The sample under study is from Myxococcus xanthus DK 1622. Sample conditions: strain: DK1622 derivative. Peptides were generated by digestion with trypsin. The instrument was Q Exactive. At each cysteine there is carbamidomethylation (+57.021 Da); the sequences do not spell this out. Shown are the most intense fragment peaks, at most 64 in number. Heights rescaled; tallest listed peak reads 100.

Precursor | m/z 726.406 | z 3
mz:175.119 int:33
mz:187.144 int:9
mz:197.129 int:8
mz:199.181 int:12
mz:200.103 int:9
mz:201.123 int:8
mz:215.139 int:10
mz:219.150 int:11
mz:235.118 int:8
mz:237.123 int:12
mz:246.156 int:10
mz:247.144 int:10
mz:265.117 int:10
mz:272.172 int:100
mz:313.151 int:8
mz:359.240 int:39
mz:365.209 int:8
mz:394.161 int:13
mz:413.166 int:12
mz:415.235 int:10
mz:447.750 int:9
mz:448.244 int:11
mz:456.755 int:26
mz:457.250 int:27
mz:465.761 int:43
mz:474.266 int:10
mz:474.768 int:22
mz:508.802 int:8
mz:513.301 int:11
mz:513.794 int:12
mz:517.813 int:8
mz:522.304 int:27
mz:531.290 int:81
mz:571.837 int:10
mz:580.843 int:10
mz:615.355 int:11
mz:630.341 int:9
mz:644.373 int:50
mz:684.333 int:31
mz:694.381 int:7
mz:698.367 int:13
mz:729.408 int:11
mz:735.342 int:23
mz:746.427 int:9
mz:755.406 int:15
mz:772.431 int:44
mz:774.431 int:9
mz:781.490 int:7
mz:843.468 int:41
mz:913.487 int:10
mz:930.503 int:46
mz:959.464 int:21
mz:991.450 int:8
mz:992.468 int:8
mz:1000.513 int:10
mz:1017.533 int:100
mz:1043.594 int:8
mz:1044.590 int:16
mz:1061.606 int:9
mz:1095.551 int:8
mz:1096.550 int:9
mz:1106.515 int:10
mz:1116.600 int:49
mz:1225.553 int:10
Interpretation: QGKPHVVTTIVSSAQLGDIAR, 99%
Calculated mass: 2176.1964 Da
Explained intensity: 59%
Protein's organism: Myxococcus xanthus
Precursor neutral mass: 2176.196 Da
Order not shown by the fragments: Q1-V7
Explained peaks: [(1017.533, "y10"), (531.290, "y5"), (644.373, "y6"), (1116.600, "y11"), (930.503, "y9"), (772.431, "y7"), (843.468, "y8"), (359.240, "y3"), (175.119, "y1"), (522.304, "b10-H2O++"), (474.768, "b9++"), (1044.590, "b10-NH3"), (755.406, "y7-NH3"), (729.408, "b7-NH3"), (571.837, "b11-H2O++"), (246.156, "y2"), (1000.513, "y10-NH3"), (474.266, "y4"), (415.235, "b8-H2O++"), (215.139, "TI internal"), (580.843, "b11++"), (187.144, "TI-CO internal"), (200.103, "AQ internal"), (630.341, "b6-NH3"), (746.427, "b7"), (1061.606, "b10"), (201.123, "VT internal"), (1043.594, "b10-H2O"), (197.129, "TI-H2O internal"), (365.209, "b7-NH3++"), (235.118, "PH internal"), (694.381, "b14-H2O++")]